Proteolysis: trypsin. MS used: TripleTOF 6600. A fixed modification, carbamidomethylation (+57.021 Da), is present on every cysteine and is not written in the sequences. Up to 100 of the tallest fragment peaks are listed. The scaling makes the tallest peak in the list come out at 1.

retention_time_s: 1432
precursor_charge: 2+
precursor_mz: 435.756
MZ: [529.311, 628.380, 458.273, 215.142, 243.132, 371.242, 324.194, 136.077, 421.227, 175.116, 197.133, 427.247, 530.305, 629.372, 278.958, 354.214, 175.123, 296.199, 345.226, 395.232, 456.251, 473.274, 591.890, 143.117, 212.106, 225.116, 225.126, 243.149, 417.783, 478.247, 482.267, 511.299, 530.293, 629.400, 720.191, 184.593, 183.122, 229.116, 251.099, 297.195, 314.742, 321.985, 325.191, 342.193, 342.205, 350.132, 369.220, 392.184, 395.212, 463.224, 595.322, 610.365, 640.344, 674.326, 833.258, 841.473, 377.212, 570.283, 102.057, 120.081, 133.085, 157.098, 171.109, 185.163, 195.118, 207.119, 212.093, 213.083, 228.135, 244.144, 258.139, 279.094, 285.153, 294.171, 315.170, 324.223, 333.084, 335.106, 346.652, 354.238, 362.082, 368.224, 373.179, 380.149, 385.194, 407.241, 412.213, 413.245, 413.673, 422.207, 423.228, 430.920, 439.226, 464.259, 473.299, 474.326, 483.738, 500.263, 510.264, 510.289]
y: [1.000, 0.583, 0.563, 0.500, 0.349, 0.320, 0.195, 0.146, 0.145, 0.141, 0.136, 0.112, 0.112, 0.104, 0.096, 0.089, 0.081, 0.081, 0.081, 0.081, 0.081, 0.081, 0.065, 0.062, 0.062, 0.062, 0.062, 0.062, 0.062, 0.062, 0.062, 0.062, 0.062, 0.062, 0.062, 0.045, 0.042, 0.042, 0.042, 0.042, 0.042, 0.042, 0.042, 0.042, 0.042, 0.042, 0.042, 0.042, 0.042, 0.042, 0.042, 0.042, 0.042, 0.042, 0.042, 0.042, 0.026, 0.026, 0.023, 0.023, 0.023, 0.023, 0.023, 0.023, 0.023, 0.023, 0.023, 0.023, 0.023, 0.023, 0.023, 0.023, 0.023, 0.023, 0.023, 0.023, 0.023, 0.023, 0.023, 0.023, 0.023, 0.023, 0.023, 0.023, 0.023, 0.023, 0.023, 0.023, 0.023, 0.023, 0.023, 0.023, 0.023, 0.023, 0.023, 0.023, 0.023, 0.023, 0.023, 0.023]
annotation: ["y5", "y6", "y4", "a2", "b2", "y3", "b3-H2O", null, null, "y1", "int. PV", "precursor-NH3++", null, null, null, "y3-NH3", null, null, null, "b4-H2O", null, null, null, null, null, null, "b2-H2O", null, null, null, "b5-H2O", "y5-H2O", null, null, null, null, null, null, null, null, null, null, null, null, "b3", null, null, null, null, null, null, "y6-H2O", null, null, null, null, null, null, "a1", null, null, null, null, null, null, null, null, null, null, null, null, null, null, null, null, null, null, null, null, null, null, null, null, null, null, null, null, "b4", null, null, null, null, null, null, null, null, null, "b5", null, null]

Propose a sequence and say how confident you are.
{"ELVASPVR": "98%"}

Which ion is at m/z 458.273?
Ion y4 is the peak at m/z 458.273: the last 4 residues (SPVR), charge 1+.